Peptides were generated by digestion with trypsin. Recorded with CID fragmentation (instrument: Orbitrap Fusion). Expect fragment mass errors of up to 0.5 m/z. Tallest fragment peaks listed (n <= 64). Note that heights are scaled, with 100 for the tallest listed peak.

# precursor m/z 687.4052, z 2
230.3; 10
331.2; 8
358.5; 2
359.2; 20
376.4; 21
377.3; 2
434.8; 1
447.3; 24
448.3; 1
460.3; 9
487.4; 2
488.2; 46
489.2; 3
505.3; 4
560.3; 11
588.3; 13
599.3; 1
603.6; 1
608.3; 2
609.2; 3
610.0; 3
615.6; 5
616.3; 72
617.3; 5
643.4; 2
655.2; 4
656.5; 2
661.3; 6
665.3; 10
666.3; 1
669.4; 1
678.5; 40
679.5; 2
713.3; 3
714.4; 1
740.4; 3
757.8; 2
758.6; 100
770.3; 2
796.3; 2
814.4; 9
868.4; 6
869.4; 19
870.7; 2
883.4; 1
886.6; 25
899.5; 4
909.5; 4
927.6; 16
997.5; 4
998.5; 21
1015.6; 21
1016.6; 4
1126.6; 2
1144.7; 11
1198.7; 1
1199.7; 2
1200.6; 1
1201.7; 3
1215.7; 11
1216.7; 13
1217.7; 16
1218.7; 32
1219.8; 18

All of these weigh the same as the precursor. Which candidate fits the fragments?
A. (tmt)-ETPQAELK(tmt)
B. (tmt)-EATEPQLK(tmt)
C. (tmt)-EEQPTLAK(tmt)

Answer: C
Totals of matched b and y ions: 6 for A, 8 for B and 15 for C.

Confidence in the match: firm, 99%
Peaks accounted for:
758.6 → y5
616.3 → b3
488.2 → b2
678.5 → p-H2O^2+
886.6 → y6
447.3 → y2
376.4 → y1
998.5 → b7
1015.6 → y7
359.2 → b1
869.4 → y6-NH3
927.6 → b6
588.3 → a3
560.3 → y3
814.4 → b5
460.3 → a2
331.2 → a1
661.3 → y4
868.4 → y6-H2O
617.3 → b3 M+1
1016.6 → y7 M+1
899.5 → a6
909.5 → b6-H2O
997.5 → y7-H2O
713.3 → b4
489.2 → b2 M+1
740.4 → y5-H2O
377.3 → y1 M+1
714.4 → b4 M+1
448.3 → y2 M+1
599.3 → b3-NH3